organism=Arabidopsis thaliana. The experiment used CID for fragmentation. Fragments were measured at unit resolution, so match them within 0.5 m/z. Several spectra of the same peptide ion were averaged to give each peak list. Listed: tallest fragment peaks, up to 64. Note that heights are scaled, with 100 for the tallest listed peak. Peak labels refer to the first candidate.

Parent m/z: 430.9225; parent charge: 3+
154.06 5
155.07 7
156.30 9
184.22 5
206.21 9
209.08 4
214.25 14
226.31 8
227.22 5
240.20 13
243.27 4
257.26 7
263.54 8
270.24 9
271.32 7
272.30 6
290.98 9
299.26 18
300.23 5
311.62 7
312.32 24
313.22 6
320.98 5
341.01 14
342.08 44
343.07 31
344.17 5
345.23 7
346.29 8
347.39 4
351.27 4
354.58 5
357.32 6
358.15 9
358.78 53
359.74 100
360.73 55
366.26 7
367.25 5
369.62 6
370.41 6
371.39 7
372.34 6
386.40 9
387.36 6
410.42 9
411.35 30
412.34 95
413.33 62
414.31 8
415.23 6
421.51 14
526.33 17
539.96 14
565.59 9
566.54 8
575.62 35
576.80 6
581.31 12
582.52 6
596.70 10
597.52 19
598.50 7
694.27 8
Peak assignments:
312.32	y2 +HR
214.25	y3^2 +D
526.33	y4 +V
597.52	y5 +A
299.26	y5^2
539.96	y10^2
575.62	y11^2 +A
411.35	b4
581.31	b6 +IG
598.50	y5 iso1
Suggested sequence: (+28.03)-LAPTIGIAVDHR
Est. probability: 99%
PTMs: dimethylation on the N-terminus
Elemental formula: C58H99N17O16
Share of listed intensity explained: 20%
Order not fixed by the main ion series: P3-T4, I5-G6, H11-R12